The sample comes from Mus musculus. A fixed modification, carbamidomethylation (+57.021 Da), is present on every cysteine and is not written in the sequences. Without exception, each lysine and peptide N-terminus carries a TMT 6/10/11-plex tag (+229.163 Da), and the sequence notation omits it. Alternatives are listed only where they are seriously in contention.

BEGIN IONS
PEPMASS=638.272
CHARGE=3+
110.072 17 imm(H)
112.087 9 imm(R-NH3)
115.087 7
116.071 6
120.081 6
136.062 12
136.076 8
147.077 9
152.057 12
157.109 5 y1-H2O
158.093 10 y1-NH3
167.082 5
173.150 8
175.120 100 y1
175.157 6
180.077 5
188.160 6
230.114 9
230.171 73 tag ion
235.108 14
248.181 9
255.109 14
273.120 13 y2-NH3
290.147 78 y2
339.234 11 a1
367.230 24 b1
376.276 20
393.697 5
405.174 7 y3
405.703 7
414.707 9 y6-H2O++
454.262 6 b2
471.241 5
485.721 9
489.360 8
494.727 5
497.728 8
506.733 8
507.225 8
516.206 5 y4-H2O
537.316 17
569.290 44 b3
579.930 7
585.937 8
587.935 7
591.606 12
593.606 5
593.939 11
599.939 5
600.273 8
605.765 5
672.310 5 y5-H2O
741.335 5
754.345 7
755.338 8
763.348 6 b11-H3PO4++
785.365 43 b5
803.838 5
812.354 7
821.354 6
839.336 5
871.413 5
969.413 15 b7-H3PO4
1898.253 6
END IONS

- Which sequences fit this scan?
  HSDTDS[+79.9663]DRREDDR (confidence 0.95)

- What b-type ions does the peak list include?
  b1, b2, b3 and b5.

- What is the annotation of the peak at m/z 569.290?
  mz=569.290; ion=b3; description=the first 3 residues (HSD), charge 1+

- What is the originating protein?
  Translocation protein SEC62 (Sec62, Q8BU14), residues 340 to 352.